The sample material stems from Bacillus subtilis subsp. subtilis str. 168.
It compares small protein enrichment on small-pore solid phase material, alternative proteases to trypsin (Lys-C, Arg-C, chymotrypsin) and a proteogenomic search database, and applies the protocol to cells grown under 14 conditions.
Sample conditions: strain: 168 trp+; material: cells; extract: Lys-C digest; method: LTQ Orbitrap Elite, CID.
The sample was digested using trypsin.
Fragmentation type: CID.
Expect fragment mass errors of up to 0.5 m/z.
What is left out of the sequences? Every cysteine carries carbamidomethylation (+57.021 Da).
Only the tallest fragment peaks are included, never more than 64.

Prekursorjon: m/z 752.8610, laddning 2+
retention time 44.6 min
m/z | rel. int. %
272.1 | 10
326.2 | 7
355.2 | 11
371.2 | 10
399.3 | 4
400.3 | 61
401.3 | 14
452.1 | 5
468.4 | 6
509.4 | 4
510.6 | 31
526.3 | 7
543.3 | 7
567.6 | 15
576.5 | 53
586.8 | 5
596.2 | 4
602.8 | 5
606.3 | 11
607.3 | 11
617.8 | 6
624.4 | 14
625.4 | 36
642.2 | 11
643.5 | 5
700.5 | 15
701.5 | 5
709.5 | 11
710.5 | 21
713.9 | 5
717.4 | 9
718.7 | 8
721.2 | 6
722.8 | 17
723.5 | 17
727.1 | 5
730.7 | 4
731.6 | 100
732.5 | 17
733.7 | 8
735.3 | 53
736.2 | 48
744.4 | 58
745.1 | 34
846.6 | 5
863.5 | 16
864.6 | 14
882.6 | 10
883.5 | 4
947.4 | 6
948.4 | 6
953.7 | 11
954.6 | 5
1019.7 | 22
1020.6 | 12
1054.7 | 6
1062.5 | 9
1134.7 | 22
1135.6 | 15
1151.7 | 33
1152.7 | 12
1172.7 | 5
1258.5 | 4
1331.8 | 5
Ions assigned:
b2+	272.1
b3+	371.2
y3+	400.3
y3+ 13C	401.3
b4-H2O+	468.4
y9++	510.6
b5-NH3+	526.3
b5+	543.3
b6-H2O+	624.4
b6-NH3+	625.4
b6+	642.2
y6+	700.5
y6+ 13C	701.5
y7-NH3+	846.6
y7+	863.5
y9+	1019.7
y9+ 13C	1020.6
y10+	1134.7
y10+ 13C	1135.6
Best hit: (+43.01)-NNVDGVYNADPRK
Assignment confidence: leaning
Next best: n/a
Neutral mass: 1503.707 Da